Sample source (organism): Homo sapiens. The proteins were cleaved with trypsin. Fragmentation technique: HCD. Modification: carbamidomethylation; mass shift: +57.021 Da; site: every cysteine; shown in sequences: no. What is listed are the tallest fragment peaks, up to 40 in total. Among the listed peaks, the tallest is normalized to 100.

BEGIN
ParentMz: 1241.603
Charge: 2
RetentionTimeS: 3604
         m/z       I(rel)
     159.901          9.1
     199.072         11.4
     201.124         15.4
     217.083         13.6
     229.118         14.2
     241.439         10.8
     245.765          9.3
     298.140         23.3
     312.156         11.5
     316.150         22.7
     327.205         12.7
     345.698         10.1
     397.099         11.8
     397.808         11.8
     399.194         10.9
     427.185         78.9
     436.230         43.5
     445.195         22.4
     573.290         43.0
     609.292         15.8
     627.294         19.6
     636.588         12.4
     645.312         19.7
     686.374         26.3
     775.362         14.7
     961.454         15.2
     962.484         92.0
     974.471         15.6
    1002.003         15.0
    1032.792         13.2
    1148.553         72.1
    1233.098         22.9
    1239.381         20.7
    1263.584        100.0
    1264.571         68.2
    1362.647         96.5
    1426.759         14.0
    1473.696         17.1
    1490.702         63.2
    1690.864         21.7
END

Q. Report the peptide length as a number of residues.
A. 21 residues in total.

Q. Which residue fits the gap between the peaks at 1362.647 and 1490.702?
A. The spacing comes out at 128.055. That corresponds to glutamine (Q), residue mass 128.059.

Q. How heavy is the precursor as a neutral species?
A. Result 2481.191 Da; calc: (m/z − 1.00728) × 2.

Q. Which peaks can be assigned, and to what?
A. 436.230 = y3 | 573.290 = y4 | 686.374 = y5 | 962.484 = y7 | 1148.553 = y9 | 1263.584 = y10 | 1362.647 = y11 | 1490.702 = y12 | 229.118 = b2 | 316.150 = b3 | 445.195 = b4 | 645.312 = b6 | 961.454 = y16-NH3^2 | 298.140 = b3-H2O | 427.185 = b4-H2O | 627.294 = b6-H2O | 201.124 = a2 | 1233.098 = precursor-NH3^2 | 199.072 = int. SE-H2O | 217.083 = int. SE

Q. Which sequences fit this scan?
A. DLSEVTFSLQVDADFELHNFR, probability 99%

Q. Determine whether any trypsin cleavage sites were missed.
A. The peptide contains none.

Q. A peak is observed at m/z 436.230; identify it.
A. The ion observed at m/z 436.230 is y3. It represents the last 3 residues (NFR), charge 1+.

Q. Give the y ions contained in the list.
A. y3, y4, y5, y7, y9, y10, y11 and y12.